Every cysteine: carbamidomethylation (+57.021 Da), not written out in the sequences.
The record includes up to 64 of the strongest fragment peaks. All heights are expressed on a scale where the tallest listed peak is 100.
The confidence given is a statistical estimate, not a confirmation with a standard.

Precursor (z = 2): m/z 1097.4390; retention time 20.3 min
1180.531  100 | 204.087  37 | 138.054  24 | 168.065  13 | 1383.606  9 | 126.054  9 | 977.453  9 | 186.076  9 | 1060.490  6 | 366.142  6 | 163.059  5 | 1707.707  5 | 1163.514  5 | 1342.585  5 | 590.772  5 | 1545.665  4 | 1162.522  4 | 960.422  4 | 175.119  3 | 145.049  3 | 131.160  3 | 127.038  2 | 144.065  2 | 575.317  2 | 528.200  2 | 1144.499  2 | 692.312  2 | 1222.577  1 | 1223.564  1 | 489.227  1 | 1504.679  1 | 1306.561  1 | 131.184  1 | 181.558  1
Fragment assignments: 138.05 HexNAc fragment | 144.07 HexNAc fragment | 168.07 HexNAc-2H2O | 175.12 y(1) | 186.08 HexNAc-H2O | 204.09 HexNAc | 366.14 HexHexNAc | 489.23 Y0++ | 528.20 Hex2HexNAc | 575.32 y(5) | 590.77 Y1++ | 692.31 Y2++ | 977.45 Y0 | 1180.53 Y1 | 1383.61 Y2 | 1545.67 Y3 | 1707.71 Y4
Candidate peptides:
  CGAN[Glycan:HexNAc2Hex5]GTIER	probable, 90%
PTMs: an N-glycan of composition HexNAc2Hex5 on N4
Elemental formula: C83H140N16O50S
Calculated monoisotopic mass: 2192.8625 Da
Explained intensity: 81%
Measured neutral mass: 2192.863 Da
Residues the ladder does not order: C1-N4, G5-E8

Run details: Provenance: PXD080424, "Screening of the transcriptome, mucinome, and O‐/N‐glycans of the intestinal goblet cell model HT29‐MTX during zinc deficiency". The specimen is from Homo sapiens. The sample was digested using trypsin. Setup: Orbitrap Eclipse, HCD.